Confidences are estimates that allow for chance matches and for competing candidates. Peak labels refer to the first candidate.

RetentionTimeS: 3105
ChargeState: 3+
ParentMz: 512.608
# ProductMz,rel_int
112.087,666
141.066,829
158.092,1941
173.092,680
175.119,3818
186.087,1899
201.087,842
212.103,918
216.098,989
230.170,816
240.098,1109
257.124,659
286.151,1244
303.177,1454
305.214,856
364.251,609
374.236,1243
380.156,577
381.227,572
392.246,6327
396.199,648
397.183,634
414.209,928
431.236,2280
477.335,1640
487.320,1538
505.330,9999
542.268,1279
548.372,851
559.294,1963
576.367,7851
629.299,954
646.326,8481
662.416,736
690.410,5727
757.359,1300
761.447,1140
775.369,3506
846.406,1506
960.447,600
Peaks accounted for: b2 505.33, y5 646.33, b3 576.37, b1 392.25, b4 690.41, y1 175.12, y6 775.37, y3 431.24, y4 559.29, y1-17 158.09, internal AN 186.09, a2 477.34, b2-18 487.32, y7 846.41, y2 303.18, y6-18 757.36, y4-17 542.27, y2-17 286.15, b5 761.45, internal SQ 216.10, y5-17 629.30, y3-17 414.21, intact tag 305.21, a3 548.37, internal AE 201.09, a4 662.42, internal AE-28 173.09, Imm-R-17 112.09, internal QQ 257.12, a1 364.25, y8 960.45
Interpretation: [TMTpro]-SLANAESQQQR (prob. 0.99)
Modified residues: a TMTpro tag on the N-terminus | Chemical formula: C56[13C]7H107N19[15N]2O23 | Calculated mass: 1534.8024 Da | Explained intensity: 91% | Cleavages seen: 10 of 10 | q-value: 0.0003 | Protein: GPN-loop GTPase 1 (GPN1, Q9HCN4) | Organism: Homo sapiens | Measured neutral mass: 1534.802 Da

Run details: Source species: Homo sapiens. Protein cleavage by trypsin. These are HCD spectra acquired on Orbitrap Exploris 480.